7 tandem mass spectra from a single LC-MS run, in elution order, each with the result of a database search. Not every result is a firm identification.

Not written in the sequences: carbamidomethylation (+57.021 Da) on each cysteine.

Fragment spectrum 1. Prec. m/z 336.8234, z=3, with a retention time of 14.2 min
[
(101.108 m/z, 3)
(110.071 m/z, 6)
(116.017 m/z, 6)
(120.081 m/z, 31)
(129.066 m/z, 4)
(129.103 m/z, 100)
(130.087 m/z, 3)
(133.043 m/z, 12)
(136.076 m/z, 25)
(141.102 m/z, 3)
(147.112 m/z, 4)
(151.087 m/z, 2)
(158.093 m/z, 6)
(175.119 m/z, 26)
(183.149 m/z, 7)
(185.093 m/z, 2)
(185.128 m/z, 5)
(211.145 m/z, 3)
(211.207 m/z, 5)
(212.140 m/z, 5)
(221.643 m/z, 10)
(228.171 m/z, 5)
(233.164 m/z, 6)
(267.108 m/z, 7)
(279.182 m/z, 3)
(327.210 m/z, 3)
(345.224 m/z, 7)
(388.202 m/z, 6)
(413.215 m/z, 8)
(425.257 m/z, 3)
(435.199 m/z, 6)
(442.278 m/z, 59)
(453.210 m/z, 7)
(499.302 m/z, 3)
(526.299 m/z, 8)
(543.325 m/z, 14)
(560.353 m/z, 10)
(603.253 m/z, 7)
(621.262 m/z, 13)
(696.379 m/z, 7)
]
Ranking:
* KVCEGD(-h2o)YR - 55%
* KVCE(-h2o)GDYR - 30%
* something else - 15%
Fragment matches (first sequence):
[
(101.108 m/z, 3) a1
(110.071 m/z, 6) ?
(116.017 m/z, 6) ?
(120.081 m/z, 31) ?
(129.066 m/z, 4) ?
(129.103 m/z, 100) ?
(130.087 m/z, 3) ?
(133.043 m/z, 12) C(cam) immonium
(136.076 m/z, 25) Y immonium
(141.102 m/z, 3) ?
(147.112 m/z, 4) ?
(151.087 m/z, 2) ?
(158.093 m/z, 6) y1-NH3
(175.119 m/z, 26) y1
(183.149 m/z, 7) ?
(185.093 m/z, 2) ?
(185.128 m/z, 5) ?
(211.145 m/z, 3) b2-NH3
(211.207 m/z, 5) ?
(212.140 m/z, 5) ?
(221.643 m/z, 10) ?
(228.171 m/z, 5) b2
(233.164 m/z, 6) ?
(267.108 m/z, 7) ?
(279.182 m/z, 3) ?
(327.210 m/z, 3) ?
(345.224 m/z, 7) ?
(388.202 m/z, 6) b3
(413.215 m/z, 8) ?
(425.257 m/z, 3) ?
(435.199 m/z, 6) y3
(442.278 m/z, 59) ?
(453.210 m/z, 7) ?
(499.302 m/z, 3) ?
(526.299 m/z, 8) ?
(543.325 m/z, 14) ?
(560.353 m/z, 10) ?
(603.253 m/z, 7) y5-H2O
(621.262 m/z, 13) y5
(696.379 m/z, 7) ?
]

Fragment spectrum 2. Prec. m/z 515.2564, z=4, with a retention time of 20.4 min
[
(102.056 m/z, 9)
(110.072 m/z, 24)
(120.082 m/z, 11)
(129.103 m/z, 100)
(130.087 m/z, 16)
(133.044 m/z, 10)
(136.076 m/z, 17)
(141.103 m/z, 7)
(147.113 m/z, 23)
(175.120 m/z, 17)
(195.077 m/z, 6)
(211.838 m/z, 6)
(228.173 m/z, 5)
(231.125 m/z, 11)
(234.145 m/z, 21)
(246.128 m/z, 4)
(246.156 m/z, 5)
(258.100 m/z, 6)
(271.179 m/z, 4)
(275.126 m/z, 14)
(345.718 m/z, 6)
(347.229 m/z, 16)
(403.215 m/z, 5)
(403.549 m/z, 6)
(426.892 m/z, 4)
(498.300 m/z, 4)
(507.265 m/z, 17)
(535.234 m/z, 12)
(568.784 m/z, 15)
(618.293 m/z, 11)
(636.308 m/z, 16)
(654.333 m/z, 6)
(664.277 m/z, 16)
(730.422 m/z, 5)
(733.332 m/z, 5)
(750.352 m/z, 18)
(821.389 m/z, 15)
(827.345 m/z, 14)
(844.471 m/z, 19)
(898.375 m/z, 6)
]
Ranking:
* VKHHFDDKEVANECLSK via the M+2 peak - 99%
Fragment matches:
[
(102.056 m/z, 9) E immonium
(110.072 m/z, 24) H immonium
(120.082 m/z, 11) F immonium
(129.103 m/z, 100) y1-H2O
(130.087 m/z, 16) y1-NH3
(133.044 m/z, 10) C(cam) immonium
(136.076 m/z, 17) ?
(141.103 m/z, 7) ?
(147.113 m/z, 23) y1
(175.120 m/z, 17) ?
(195.077 m/z, 6) ?
(211.838 m/z, 6) ?
(228.173 m/z, 5) b2
(231.125 m/z, 11) ?
(234.145 m/z, 21) y2
(246.128 m/z, 4) ?
(246.156 m/z, 5) ?
(258.100 m/z, 6) ?
(271.179 m/z, 4) ?
(275.126 m/z, 14) ?
(345.718 m/z, 6) ?
(347.229 m/z, 16) y3
(403.215 m/z, 5) ?
(403.549 m/z, 6) ?
(426.892 m/z, 4) ?
(498.300 m/z, 4) ?
(507.265 m/z, 17) y4
(535.234 m/z, 12) ?
(568.784 m/z, 15) b9^2
(618.293 m/z, 11) y5-H2O
(636.308 m/z, 16) y5
(654.333 m/z, 6) ?
(664.277 m/z, 16) ?
(730.422 m/z, 5) ?
(733.332 m/z, 5) y6-NH3
(750.352 m/z, 18) y6
(821.389 m/z, 15) y7
(827.345 m/z, 14) ?
(844.471 m/z, 19) ?
(898.375 m/z, 6) ?
]

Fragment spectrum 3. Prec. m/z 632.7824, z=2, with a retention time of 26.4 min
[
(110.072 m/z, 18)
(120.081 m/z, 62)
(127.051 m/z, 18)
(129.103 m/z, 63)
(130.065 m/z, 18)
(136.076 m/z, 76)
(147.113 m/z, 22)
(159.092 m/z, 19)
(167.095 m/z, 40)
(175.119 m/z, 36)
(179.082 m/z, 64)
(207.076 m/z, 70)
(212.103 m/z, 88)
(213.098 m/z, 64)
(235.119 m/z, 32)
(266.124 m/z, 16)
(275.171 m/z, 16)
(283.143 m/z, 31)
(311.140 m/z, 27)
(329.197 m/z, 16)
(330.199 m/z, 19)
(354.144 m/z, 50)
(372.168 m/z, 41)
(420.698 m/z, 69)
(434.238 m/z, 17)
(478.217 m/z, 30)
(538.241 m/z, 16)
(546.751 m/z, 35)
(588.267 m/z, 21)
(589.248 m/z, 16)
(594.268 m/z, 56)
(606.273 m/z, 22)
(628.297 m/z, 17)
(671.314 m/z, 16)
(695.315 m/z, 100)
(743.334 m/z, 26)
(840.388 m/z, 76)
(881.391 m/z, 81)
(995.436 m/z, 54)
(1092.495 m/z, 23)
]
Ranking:
* GNPNWTCSTAR via the M+1 peak - 99%
Fragment matches:
[
(110.072 m/z, 18) ?
(120.081 m/z, 62) ?
(127.051 m/z, 18) ?
(129.103 m/z, 63) ?
(130.065 m/z, 18) ?
(136.076 m/z, 76) ?
(147.113 m/z, 22) ?
(159.092 m/z, 19) W immonium
(167.095 m/z, 40) ?
(175.119 m/z, 36) y1
(179.082 m/z, 64) ?
(207.076 m/z, 70) ?
(212.103 m/z, 88) ?
(213.098 m/z, 64) ?
(235.119 m/z, 32) ?
(266.124 m/z, 16) ?
(275.171 m/z, 16) ?
(283.143 m/z, 31) ?
(311.140 m/z, 27) ?
(329.197 m/z, 16) y3-H2O
(330.199 m/z, 19) ?
(354.144 m/z, 50) ?
(372.168 m/z, 41) ?
(420.698 m/z, 69) ?
(434.238 m/z, 17) y4
(478.217 m/z, 30) ?
(538.241 m/z, 16) y9-NH3^2
(546.751 m/z, 35) y9^2
(588.267 m/z, 21) ?
(589.248 m/z, 16) ?
(594.268 m/z, 56) y5
(606.273 m/z, 22) ?
(628.297 m/z, 17) ?
(671.314 m/z, 16) ?
(695.315 m/z, 100) y6
(743.334 m/z, 26) ?
(840.388 m/z, 76) ?
(881.391 m/z, 81) y7
(995.436 m/z, 54) y8
(1092.495 m/z, 23) y9
]

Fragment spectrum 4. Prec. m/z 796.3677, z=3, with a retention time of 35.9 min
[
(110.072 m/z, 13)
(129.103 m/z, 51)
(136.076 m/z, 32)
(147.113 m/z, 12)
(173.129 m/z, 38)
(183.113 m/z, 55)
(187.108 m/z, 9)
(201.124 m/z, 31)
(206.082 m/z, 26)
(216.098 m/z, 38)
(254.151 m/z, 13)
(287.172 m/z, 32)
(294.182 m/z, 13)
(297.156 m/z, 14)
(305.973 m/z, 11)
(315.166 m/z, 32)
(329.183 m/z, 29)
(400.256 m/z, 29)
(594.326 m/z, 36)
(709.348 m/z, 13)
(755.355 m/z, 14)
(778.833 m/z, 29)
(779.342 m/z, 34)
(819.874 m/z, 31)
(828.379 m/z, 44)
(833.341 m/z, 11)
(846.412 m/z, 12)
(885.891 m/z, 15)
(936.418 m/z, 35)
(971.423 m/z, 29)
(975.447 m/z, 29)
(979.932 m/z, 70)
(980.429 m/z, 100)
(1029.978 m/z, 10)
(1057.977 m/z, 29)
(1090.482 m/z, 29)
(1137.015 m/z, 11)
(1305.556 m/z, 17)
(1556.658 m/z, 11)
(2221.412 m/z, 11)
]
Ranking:
* LSAGVSTDVGGHSQDEHDTAQFK via the M+1 peak - 99%
Fragment matches:
[
(110.072 m/z, 13) H immonium
(129.103 m/z, 51) y1-H2O
(136.076 m/z, 32) ?
(147.113 m/z, 12) y1
(173.129 m/z, 38) a2
(183.113 m/z, 55) b2-H2O
(187.108 m/z, 9) internal VS
(201.124 m/z, 31) b2
(206.082 m/z, 26) ?
(216.098 m/z, 38) internal SQ
(254.151 m/z, 13) b3-H2O
(287.172 m/z, 32) ?
(294.182 m/z, 13) y2
(297.156 m/z, 14) ?
(305.973 m/z, 11) ?
(315.166 m/z, 32) internal SAGV
(329.183 m/z, 29) b4
(400.256 m/z, 29) ?
(594.326 m/z, 36) y5
(709.348 m/z, 13) y6
(755.355 m/z, 14) ?
(778.833 m/z, 29) y14^2
(779.342 m/z, 34) y14^2 M+1
(819.874 m/z, 31) y15-NH3^2
(828.379 m/z, 44) y15^2
(833.341 m/z, 11) ?
(846.412 m/z, 12) y7
(885.891 m/z, 15) y16^2
(936.418 m/z, 35) y17^2
(971.423 m/z, 29) y18-NH3^2
(975.447 m/z, 29) y8
(979.932 m/z, 70) y18^2
(980.429 m/z, 100) y18^2 M+1
(1029.978 m/z, 10) ?
(1057.977 m/z, 29) y20^2
(1090.482 m/z, 29) y9
(1137.015 m/z, 11) y22^2
(1305.556 m/z, 17) y11
(1556.658 m/z, 11) y14
(2221.412 m/z, 11) ?
]

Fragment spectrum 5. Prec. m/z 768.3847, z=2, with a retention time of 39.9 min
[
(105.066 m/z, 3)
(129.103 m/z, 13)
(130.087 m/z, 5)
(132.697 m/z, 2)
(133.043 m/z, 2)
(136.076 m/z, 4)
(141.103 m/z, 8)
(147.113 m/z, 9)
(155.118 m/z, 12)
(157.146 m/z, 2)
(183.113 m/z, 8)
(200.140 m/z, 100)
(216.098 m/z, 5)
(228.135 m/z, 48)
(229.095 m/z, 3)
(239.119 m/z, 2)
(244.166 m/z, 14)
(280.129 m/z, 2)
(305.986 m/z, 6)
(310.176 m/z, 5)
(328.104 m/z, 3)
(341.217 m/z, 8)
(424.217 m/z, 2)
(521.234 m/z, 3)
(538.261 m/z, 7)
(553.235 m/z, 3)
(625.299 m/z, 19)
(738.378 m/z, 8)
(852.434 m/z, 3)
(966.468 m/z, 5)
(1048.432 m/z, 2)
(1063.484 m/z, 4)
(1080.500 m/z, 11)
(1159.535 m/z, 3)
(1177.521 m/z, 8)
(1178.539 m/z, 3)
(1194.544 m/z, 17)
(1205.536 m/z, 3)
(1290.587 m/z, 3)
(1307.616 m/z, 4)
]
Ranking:
* NIINNNNLSNNYK via the M+1 peak - 99%
Fragment matches:
[
(105.066 m/z, 3) ?
(129.103 m/z, 13) y1-H2O
(130.087 m/z, 5) y1-NH3
(132.697 m/z, 2) ?
(133.043 m/z, 2) ?
(136.076 m/z, 4) Y immonium
(141.103 m/z, 8) ?
(147.113 m/z, 9) y1
(155.118 m/z, 12) ?
(157.146 m/z, 2) ?
(183.113 m/z, 8) ?
(200.140 m/z, 100) a2
(216.098 m/z, 5) ?
(228.135 m/z, 48) b2
(229.095 m/z, 3) internal NN
(239.119 m/z, 2) ?
(244.166 m/z, 14) ?
(280.129 m/z, 2) ?
(305.986 m/z, 6) ?
(310.176 m/z, 5) y2
(328.104 m/z, 3) ?
(341.217 m/z, 8) b3
(424.217 m/z, 2) y3
(521.234 m/z, 3) y4-NH3
(538.261 m/z, 7) y4
(553.235 m/z, 3) ?
(625.299 m/z, 19) y5
(738.378 m/z, 8) y6
(852.434 m/z, 3) y7
(966.468 m/z, 5) y8
(1048.432 m/z, 2) ?
(1063.484 m/z, 4) y9-NH3
(1080.500 m/z, 11) y9
(1159.535 m/z, 3) ?
(1177.521 m/z, 8) y10-NH3
(1178.539 m/z, 3) ?
(1194.544 m/z, 17) y10
(1205.536 m/z, 3) ?
(1290.587 m/z, 3) y11-NH3
(1307.616 m/z, 4) y11
]

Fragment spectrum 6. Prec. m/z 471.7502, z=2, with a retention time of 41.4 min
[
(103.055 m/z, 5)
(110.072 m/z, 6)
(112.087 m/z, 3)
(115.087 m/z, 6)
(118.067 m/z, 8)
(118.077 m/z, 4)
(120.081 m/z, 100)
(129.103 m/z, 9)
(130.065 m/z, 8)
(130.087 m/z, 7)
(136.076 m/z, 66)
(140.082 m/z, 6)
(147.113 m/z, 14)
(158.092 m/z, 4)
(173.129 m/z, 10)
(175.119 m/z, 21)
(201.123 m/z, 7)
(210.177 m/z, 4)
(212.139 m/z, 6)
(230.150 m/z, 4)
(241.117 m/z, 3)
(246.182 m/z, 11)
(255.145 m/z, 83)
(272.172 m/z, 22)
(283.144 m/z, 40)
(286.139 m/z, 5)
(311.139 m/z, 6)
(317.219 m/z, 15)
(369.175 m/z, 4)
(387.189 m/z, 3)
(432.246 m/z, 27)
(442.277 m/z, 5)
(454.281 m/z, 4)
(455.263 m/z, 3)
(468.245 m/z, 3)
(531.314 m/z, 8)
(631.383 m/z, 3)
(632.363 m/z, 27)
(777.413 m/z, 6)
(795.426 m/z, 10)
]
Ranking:
* FYTVN(deam)AVK - 99%
Fragment matches:
[
(103.055 m/z, 5) ?
(110.072 m/z, 6) ?
(112.087 m/z, 3) ?
(115.087 m/z, 6) ?
(118.067 m/z, 8) ?
(118.077 m/z, 4) ?
(120.081 m/z, 100) F immonium
(129.103 m/z, 9) y1-H2O
(130.065 m/z, 8) ?
(130.087 m/z, 7) y1-NH3
(136.076 m/z, 66) Y immonium
(140.082 m/z, 6) ?
(147.113 m/z, 14) y1
(158.092 m/z, 4) ?
(173.129 m/z, 10) internal TV-CO
(175.119 m/z, 21) ?
(201.123 m/z, 7) internal TV
(210.177 m/z, 4) ?
(212.139 m/z, 6) ?
(230.150 m/z, 4) ?
(241.117 m/z, 3) ?
(246.182 m/z, 11) y2
(255.145 m/z, 83) ?
(272.172 m/z, 22) ?
(283.144 m/z, 40) a2
(286.139 m/z, 5) internal VN(deam)A
(311.139 m/z, 6) b2
(317.219 m/z, 15) y3
(369.175 m/z, 4) ?
(387.189 m/z, 3) internal TVN(deam)A
(432.246 m/z, 27) y4
(442.277 m/z, 5) ?
(454.281 m/z, 4) ?
(455.263 m/z, 3) ?
(468.245 m/z, 3) ?
(531.314 m/z, 8) y5
(631.383 m/z, 3) ?
(632.363 m/z, 27) y6
(777.413 m/z, 6) y7-H2O
(795.426 m/z, 10) y7
]

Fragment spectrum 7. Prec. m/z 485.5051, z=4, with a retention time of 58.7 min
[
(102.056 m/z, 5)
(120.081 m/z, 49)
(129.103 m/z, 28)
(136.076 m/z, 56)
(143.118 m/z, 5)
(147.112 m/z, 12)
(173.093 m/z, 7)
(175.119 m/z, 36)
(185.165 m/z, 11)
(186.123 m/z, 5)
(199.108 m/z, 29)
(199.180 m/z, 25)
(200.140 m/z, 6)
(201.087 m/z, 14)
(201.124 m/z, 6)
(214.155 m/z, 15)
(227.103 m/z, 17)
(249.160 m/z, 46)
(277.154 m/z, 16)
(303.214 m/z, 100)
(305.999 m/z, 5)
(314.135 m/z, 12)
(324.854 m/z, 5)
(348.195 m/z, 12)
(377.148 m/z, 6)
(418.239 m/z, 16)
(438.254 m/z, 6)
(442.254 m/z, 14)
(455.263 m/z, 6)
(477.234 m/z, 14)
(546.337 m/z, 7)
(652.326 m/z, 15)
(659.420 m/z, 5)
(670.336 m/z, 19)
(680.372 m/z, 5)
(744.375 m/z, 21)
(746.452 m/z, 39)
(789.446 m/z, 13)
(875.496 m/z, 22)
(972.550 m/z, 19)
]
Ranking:
* YIAEFDNIPESLKDKR via the M+1 peak - 98%
Fragment matches:
[
(102.056 m/z, 5) E immonium
(120.081 m/z, 49) F immonium
(129.103 m/z, 28) ?
(136.076 m/z, 56) Y immonium
(143.118 m/z, 5) ?
(147.112 m/z, 12) ?
(173.093 m/z, 7) internal AE-CO
(175.119 m/z, 36) y1
(185.165 m/z, 11) ?
(186.123 m/z, 5) ?
(199.108 m/z, 29) internal PE-CO
(199.180 m/z, 25) ?
(200.140 m/z, 6) ?
(201.087 m/z, 14) internal AE
(201.124 m/z, 6) internal SL
(214.155 m/z, 15) ?
(227.103 m/z, 17) internal PE
(249.160 m/z, 46) a2
(277.154 m/z, 16) b2
(303.214 m/z, 100) y2
(305.999 m/z, 5) ?
(314.135 m/z, 12) internal PES
(324.854 m/z, 5) y8^3
(348.195 m/z, 12) b3
(377.148 m/z, 6) internal FDN
(418.239 m/z, 16) y3
(438.254 m/z, 6) y7^2
(442.254 m/z, 14) ?
(455.263 m/z, 6) ?
(477.234 m/z, 14) b4
(546.337 m/z, 7) y4
(652.326 m/z, 15) ?
(659.420 m/z, 5) y5
(670.336 m/z, 19) internal PESLKD
(680.372 m/z, 5) ?
(744.375 m/z, 21) ?
(746.452 m/z, 39) y6
(789.446 m/z, 13) ?
(875.496 m/z, 22) y7
(972.550 m/z, 19) y8
]

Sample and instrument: The biological material was derived from Clostridioides difficile 630. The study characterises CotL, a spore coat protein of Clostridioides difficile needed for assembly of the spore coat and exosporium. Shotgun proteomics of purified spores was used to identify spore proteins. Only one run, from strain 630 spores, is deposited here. Experimental condition: strain: 630; material: spores; extract: total spore proteins, urea 8 M. Protease for the digest: trypsin. Instrument = Q Exactive HF; fragmentation = HCD.